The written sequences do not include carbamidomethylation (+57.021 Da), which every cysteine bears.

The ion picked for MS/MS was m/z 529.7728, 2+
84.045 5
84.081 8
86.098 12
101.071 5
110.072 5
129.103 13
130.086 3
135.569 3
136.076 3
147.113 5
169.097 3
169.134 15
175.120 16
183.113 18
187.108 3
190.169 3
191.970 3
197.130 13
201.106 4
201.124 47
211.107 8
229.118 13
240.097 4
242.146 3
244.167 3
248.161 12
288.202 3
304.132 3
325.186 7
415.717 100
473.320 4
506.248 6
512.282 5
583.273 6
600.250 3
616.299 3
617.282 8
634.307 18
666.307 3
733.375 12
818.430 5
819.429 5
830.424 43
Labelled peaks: 147.113 is y1 | 248.161 is y2 | 506.248 is y4 | 634.307 is y5 | 733.375 is y6 | 830.424 is y7 | 415.717 is y7++ | 229.118 is b2 | 129.103 is y1-H2O | 130.086 is y1-NH3 | 616.299 is y5-H2O | 617.282 is y5-NH3 | 211.107 is b2-H2O | 201.124 is a2 | 169.134 is int. VP-CO | 197.130 is int. VP | 325.186 is int. PVQ | 583.273 is int. PVQEE | 84.045 is imm(E-H2O) | 84.081 is imm(K-NH3) | 101.071 is imm(Q)
Peptide call: EVPVQEETK (99%)
Modified residues: none; Chemical formula: C45H75N11O18; Calculated mass: 1057.5292 Da; Precursor mass error: +1.8 ppm; Explained intensity: 76%; Backbone bonds with an ion: 6 of 8; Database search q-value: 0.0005; Protein: Eukaryotic initiation factor 4F subunit p150 (TIF4631, P39935); Protein's organism: Saccharomyces cerevisiae; Measured neutral mass: 1057.531 Da; Order taken from the database: E1-V2

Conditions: The sample derives from Saccharomyces cerevisiae. Experimental condition: treatment: anti-FLAG pull-down (bait Xrn1-FLAG); extract: SDS-PAGE in-gel tryptic digest. Digestion enzyme: trypsin. Run on Q Exactive, fragmented with HCD.